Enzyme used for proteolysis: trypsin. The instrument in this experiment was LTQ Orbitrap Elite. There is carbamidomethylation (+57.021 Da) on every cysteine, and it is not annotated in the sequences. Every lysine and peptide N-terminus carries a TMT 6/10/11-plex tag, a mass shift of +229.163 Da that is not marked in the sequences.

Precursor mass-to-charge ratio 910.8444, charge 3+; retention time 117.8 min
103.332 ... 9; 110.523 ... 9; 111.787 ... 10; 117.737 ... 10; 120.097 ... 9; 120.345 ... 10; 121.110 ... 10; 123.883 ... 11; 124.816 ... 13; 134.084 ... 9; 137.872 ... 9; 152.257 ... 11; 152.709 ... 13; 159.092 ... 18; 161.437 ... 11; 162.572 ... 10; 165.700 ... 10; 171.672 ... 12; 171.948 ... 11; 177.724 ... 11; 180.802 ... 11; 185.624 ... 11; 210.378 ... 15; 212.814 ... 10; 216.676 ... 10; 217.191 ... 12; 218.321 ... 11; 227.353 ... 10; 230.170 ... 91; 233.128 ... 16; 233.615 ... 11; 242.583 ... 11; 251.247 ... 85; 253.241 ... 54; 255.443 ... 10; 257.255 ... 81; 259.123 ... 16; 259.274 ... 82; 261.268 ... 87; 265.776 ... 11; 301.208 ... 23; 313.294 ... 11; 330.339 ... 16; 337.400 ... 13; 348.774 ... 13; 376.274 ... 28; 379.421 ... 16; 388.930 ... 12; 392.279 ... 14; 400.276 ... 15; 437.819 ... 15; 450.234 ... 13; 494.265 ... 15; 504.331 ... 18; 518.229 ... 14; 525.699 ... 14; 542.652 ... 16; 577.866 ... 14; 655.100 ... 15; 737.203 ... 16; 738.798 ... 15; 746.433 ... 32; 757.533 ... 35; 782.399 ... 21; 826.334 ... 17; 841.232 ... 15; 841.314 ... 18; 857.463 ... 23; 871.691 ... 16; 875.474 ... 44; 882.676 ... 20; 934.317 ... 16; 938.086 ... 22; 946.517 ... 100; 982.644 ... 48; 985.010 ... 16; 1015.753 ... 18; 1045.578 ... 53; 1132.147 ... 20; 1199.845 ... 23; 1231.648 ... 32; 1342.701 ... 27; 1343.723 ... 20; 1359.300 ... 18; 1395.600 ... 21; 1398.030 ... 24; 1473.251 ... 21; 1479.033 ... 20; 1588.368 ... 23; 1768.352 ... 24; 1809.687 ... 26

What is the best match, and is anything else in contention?
AVKPQPYEQWVAENQQK (confidence 99%)

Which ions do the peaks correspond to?
946.517 -> y6; 230.170 -> tag ion; 1045.578 -> y7; 982.644 -> b5; 875.474 -> y5; 757.533 -> b3; 1231.648 -> y8; 746.433 -> y4; 376.274 -> y1; 1342.701 -> y9-NH3; 857.463 -> y5-H2O; 301.208 -> b1; 159.092 -> imm. W; 504.331 -> y2; 400.276 -> b2

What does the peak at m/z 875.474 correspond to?
m/z 875.474, ion y5, the last 5 residues (ENQQK), charge 1+.

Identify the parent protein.
Uncharacterized protein (MGAL_10B020522, A0A8B6G8A3), residues 44 to 60.